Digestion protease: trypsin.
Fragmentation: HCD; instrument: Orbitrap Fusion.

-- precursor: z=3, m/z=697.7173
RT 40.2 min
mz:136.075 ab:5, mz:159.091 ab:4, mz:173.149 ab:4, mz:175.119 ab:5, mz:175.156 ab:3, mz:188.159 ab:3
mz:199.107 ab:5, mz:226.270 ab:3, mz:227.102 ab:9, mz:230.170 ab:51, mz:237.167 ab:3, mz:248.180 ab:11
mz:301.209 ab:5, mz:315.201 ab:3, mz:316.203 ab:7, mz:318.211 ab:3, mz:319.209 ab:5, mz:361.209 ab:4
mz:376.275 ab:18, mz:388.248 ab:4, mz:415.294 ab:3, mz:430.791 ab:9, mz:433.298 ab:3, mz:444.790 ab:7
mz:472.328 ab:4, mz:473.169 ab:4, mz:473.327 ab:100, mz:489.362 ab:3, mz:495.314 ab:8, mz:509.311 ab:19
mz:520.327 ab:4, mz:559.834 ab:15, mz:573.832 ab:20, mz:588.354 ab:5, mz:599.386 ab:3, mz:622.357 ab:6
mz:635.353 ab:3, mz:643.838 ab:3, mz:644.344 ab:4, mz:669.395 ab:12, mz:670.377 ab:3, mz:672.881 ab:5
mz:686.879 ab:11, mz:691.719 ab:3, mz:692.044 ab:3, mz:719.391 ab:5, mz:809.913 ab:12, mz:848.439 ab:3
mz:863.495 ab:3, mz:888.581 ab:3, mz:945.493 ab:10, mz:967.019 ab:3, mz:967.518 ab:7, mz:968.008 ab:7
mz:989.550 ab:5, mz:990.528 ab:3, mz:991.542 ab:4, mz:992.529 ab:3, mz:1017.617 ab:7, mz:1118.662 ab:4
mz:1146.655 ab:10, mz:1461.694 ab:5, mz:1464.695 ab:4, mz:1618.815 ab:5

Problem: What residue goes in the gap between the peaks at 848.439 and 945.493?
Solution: The gap is 97.054, which matches proline (P), residue mass 97.053.

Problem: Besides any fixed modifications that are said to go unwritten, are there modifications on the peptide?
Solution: Yes, report a TMT 6/10/11-plex tag on the N-terminus, a TMT 6/10/11-plex tag on K2 and a TMT 6/10/11-plex tag on K12.

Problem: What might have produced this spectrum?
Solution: (+229.16)-MK(+229.16)GLEEPEMDPK(+229.16)
Confidence: 0.99
Runners-up: none

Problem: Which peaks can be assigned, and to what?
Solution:
m/z 199.107: EP-CO internal
m/z 227.102: EP internal
m/z 230.170: tag ion
m/z 237.167: y2++
m/z 361.209: b1
m/z 376.275: y1
m/z 388.248: b3++
m/z 444.790: b4++
m/z 473.169: PEMD internal
m/z 473.327: y2
m/z 509.311: b5++
m/z 573.832: b6++
m/z 588.354: y3
m/z 622.357: b7++
m/z 686.879: b8++
m/z 691.719: p-H2O+++
m/z 692.044: p-NH3+++
m/z 719.391: y4
m/z 809.913: b10++
m/z 848.439: y5
m/z 945.493: y6
m/z 1017.617: b5
m/z 1118.662: a6
m/z 1146.655: b6
m/z 1618.815: b10

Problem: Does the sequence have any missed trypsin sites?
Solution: 1 skipped, after K2.

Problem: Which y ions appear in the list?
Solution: y1, y2, y3, y4, y5 and y6.

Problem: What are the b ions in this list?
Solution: b1, b3, b4, b5, b6, b7, b8 and b10.